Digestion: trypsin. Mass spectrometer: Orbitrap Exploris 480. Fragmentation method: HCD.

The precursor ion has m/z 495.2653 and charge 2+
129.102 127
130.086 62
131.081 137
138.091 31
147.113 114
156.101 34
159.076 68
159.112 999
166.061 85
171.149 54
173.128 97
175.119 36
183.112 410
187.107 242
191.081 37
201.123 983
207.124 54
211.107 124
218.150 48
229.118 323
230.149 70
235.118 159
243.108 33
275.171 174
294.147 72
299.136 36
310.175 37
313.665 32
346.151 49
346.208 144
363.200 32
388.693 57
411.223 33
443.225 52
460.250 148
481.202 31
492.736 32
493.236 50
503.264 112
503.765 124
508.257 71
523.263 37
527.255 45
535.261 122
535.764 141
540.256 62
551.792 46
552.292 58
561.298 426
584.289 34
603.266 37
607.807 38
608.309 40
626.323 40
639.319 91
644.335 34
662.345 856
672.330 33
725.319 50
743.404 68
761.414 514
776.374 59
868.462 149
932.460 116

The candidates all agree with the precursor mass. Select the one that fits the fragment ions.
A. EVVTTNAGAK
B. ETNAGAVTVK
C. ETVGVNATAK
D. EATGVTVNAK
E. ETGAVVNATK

Answer A: EVVTTNAGAK.

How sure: confident, 99%
Annotation: 129.102 y1-H2O; 130.086 y1-NH3; 147.113 y1; 201.123 a2; 211.107 b2-H2O; 218.150 y2; 229.118 b2; 243.108 internal NAG; 275.171 y3; 310.175 b3-H2O; 346.208 y4; 411.223 b4-H2O; 443.225 y5-NH3; 460.250 y5; 561.298 y6; 662.345 y7; 743.404 y8-H2O; 761.414 y8